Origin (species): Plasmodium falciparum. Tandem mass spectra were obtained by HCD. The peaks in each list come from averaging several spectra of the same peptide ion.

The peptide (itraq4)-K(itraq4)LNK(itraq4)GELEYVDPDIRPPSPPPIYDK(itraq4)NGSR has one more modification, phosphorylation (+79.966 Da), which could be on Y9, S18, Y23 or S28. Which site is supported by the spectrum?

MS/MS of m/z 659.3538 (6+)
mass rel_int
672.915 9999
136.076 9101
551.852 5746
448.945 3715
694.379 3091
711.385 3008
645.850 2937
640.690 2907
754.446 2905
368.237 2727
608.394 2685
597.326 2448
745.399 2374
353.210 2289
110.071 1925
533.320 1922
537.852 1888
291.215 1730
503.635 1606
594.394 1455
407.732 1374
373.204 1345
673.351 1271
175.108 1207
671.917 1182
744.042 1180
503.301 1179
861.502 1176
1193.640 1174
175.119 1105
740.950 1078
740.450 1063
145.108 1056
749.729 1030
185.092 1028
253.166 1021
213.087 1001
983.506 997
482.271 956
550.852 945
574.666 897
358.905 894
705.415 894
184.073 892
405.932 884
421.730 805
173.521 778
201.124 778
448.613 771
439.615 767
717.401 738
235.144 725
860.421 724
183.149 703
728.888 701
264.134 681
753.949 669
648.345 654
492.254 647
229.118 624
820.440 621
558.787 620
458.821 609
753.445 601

Modification site S18, peptide (itraq4)-K(itraq4)LNK(itraq4)GELEYVDPDIRPPS(ph)PPPIYDK(itraq4)NGSR. Ion(s) y9++ at 597.326, y10++ at 645.850 and y11++ at 694.379: match for S18, no match for Y23. Ion evidence (y16+++ at 673.351, y18+++ at 744.042 and b9++ at 754.446) fits S18, not Y9. The evidence from y9++ at 597.326, y10++ at 645.850 and y11++ at 694.379 fits S18 and not S28.

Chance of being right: 0.95
Ion assignments:
136.076	imm(Y)
145.108	cleaved tag
175.119	y1+
185.092	int. DP-CO
201.124	int. DI-CO
213.087	int. DP
229.118	int. DI
353.210	y5++
368.237	b6+++
405.932	b7+++
448.945	b8+++
458.821	b4++
482.271	int. PDIR
492.254	y7++
503.301	b9+++
503.635	b9+++ iso1
551.852	b6++
574.666	b11+++
597.326	y9++
608.394	b7++
645.850	y10++
672.915	b8++
673.351	y16+++
694.379	y11++
705.415	y5+
728.888	y12-H3PO4++
744.042	y18+++
754.446	b9++
820.440	y6+
861.502	b11++
983.506	y7+
1193.640	y9+